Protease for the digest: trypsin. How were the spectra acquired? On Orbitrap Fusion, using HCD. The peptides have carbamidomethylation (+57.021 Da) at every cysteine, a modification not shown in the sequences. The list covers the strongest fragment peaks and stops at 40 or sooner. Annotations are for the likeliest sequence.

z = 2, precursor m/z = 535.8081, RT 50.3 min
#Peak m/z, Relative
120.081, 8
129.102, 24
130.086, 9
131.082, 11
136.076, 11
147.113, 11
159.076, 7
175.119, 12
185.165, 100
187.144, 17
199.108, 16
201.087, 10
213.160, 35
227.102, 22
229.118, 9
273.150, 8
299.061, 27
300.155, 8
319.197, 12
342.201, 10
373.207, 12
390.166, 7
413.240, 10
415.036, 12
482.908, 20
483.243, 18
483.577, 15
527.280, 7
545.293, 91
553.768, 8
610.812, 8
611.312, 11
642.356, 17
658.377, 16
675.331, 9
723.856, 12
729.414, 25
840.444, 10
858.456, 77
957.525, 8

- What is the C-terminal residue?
  Lysine, symbol K.

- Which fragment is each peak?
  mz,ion
185.165,a2
545.293,y5
858.456,y8
213.160,b2
729.414,y7
129.102,y1-H2O
227.102,internal PE
658.377,y6
199.108,internal PE-CO
319.197,y3
147.113,y1
840.444,y8-H2O
201.087,internal EA
413.240,b4
342.201,b3
229.118,internal VE
130.086,y1-NH3
273.150,y5++
957.525,y9
300.155,internal VEA
527.280,y5-H2O

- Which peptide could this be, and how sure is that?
  LVEAIPETAK, probability 99%

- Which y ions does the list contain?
  y1, y3, y5, y6, y7, y8 and y9.

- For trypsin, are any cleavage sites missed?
  Zero missed sites.

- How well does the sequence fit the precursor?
  Compared with the calculated m/z (535.8082), the error amounts to -0.3 ppm.

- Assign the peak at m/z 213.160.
  It is b2 at m/z 213.160: the first 2 residues (LV), charge 1+.